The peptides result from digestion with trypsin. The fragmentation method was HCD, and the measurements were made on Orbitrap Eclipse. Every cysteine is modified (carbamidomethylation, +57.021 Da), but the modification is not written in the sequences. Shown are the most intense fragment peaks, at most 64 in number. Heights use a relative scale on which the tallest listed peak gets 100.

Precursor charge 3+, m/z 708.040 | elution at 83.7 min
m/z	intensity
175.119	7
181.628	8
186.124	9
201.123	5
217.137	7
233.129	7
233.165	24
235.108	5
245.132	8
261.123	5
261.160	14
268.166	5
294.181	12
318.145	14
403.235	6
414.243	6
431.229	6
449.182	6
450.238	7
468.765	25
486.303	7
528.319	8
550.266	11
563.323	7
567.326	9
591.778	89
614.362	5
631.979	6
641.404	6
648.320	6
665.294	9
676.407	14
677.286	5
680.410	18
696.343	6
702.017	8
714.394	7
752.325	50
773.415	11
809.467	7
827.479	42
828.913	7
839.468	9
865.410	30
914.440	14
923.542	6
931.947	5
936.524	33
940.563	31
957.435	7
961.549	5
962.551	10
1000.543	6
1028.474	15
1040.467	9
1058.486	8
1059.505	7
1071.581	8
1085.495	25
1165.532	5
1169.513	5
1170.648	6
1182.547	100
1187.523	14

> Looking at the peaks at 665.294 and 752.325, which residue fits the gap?
A residue mass of 87.032, that of serine (S), matches the observed gap of 87.031.

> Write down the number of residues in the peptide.
Length: 20 residues.

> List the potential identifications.
  GKNPGIIFIPGYLSDMNGTK (99%)

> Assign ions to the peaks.
550.27 y5; 665.29 y6; 752.33 y7; 865.41 y8; 1028.47 y9; 1085.50 y10; 1182.55 y11; 591.78 y11++; 648.32 y12++; 186.12 b2; 567.33 b6; 680.41 b7; 827.48 b8; 414.24 b8++; 940.56 b9; 809.47 b8-H2O; 923.54 b9-NH3; 201.12 internal-LS; 268.17 internal-PGI; 318.15 internal-PGY; 431.23 internal-IPGY; 528.32 internal-PGIIF; 641.40 internal-PGIIFI
Apparently also in the isolation window: FLESHLDDTEPYLLTMAK (3+, m/z 708.35): 261.16 b2; 450.24 y4; 563.32 y5; 676.41 y6; 839.47 y7; 936.52 y8; 957.44 b8; 1058.49 b9; 1187.52 b10